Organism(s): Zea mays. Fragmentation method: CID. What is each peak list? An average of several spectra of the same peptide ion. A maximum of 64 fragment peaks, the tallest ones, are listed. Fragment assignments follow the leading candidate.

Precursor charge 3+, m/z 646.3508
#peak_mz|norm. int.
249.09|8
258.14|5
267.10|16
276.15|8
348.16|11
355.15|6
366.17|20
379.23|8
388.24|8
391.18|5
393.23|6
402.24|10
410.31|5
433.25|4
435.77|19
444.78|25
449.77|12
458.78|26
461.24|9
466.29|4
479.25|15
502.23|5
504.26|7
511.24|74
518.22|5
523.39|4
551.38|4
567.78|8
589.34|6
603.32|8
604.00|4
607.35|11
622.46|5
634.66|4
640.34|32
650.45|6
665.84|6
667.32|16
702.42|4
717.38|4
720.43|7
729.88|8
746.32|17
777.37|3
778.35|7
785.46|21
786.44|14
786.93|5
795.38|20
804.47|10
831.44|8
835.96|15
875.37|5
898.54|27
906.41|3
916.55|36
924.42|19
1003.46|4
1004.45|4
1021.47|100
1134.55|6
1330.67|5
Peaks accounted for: 1021.47: y8; 511.24: y8²⁺; 916.55: b8; 640.34: p-H2O³⁺; 898.54: b8-H2O; 458.78: b8²⁺; 785.46: b7-H2O; 795.38: y6; 366.17: b3; 924.42: y7; 746.32: PEQYLD internal; 267.10: b2; 667.32: y5; 479.25: b4; 835.96: y14²⁺; 449.77: b8-H2O²⁺; 607.35: b5; 348.16: b3-H2O; 402.24: b7²⁺; 461.24: b4-H2O; 729.88: y12²⁺; 276.15: y2; 603.32: y15³⁺; 249.09: b2-H2O; 567.78: y9²⁺; 831.44: b14²⁺; 504.26: y4; 778.35: y6-NH3; 355.15: PEQ internal; 589.34: b5-H2O; 665.84: y11²⁺; 1134.55: y9; 393.23: b7-H2O²⁺; 391.18: y3; 258.14: y2-H2O; 518.22: PEQY internal; 502.23: y8-H2O²⁺; 1330.67: y11; 717.38: b12²⁺; 1004.45: y8-H2O M+1; 1003.46: y8-H2O; 906.41: y7-H2O; 777.37: y6-H2O
Top hit: EHVIKPVIPEQYLDEK, very high
PTMs: none; Intensity explained: 81%; Cleavages seen: 13 of 15; Order not shown by the fragments: P6-V7, E15-K16